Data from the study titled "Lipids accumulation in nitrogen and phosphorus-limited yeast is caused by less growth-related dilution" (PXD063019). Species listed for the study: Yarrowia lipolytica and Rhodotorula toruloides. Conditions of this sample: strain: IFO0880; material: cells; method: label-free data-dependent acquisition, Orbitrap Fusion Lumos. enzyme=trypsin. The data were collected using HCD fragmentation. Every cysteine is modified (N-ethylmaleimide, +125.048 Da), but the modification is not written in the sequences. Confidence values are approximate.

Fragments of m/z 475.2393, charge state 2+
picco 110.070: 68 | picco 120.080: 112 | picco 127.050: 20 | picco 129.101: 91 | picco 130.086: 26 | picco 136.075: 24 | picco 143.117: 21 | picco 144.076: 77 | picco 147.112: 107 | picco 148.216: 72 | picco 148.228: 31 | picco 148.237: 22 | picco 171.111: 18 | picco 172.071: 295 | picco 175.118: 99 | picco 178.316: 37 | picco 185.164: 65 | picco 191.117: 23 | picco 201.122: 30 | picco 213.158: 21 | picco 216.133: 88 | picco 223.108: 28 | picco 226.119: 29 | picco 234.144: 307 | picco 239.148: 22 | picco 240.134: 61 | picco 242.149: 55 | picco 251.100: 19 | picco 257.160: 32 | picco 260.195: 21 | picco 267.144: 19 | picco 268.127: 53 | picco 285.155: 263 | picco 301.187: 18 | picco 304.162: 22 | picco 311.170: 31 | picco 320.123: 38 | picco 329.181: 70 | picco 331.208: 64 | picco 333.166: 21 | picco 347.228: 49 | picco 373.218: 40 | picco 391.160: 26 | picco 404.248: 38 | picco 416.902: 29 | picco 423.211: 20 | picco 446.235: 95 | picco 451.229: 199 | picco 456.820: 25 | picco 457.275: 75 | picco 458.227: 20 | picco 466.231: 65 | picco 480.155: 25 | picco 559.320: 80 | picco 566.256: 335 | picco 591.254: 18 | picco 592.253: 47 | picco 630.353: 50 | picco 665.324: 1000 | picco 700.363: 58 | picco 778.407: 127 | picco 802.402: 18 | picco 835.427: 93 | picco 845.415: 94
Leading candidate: NGIVDFER
P(correct): 0.99
Mods: none; Calculated monoisotopic mass: 948.4665 Da; Precursor error: -2.6 ppm; Matched intensity: 57%; Bonds covered: 7 of 7; Observed mass: 948.464 Da; Order not shown by the fragments: none
Peak annotations: 120.080 [imm F], 143.117 [int. GI-CO], 144.076 [a2], 171.111 [int. GI], 172.071 [b2], 175.118 [y1], 185.164 [int. IV-CO], 213.158 [int. IV], 257.160 [a3], 267.144 [b3-H2O], 268.127 [b3-NH3], 285.155 [b3], 304.162 [y2], 333.166 [y5(2+)], 451.229 [y3], 466.231 [parent-H2O(2+)], 566.256 [y4], 665.324 [y5], 778.407 [y6], 835.427 [y7]